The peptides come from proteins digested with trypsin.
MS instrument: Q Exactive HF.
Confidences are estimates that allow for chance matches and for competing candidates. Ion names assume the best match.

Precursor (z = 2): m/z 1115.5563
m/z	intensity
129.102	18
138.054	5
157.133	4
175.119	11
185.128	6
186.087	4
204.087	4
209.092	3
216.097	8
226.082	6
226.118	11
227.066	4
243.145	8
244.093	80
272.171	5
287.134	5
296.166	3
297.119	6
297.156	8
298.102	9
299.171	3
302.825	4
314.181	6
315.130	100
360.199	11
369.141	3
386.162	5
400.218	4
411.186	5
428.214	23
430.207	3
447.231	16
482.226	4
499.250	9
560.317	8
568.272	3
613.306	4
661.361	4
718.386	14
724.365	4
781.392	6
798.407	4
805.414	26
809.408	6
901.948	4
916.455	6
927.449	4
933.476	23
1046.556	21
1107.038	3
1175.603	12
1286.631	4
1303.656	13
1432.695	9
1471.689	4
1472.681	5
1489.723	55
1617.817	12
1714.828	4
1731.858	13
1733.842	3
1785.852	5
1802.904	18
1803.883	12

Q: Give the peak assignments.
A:
175.119  y1
360.199  y3
447.231  y4
560.317  y5
661.361  y6
718.386  y7
805.414  y8
933.476  y9
1046.556  y10
1175.603  y11
1303.656  y12
1432.695  y13
1489.723  y14
1617.817  y15
809.408  y15 2+
1731.858  y16
1802.904  y17
901.948  y17 2+
244.093  b2
315.130  b3
428.214  b4
499.250  b5
798.407  b8
927.449  b9
430.207  y4-NH3
916.455  y9-NH3
1286.631  y12-NH3
1472.681  y14-NH3
1714.828  y16-NH3
226.082  b2-H2O
227.066  b2-NH3
297.119  b3-H2O
298.102  b3-NH3
411.186  b4-NH3
482.226  b5-NH3
724.365  b7-NH3
216.097  a2
287.134  a3
400.218  a4
1107.038  parent-NH3 2+
157.133  internal AI-CO
185.128  internal AI
186.087  internal AN
243.145  internal NK
299.171  internal IAN
314.181  internal ANK

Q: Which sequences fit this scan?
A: NEAIANKGEQEIQSGTLSGQR
Estimated confidence: 99%
Not ruled out: -

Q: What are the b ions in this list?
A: b2, b3, b4, b5, b8 and b9.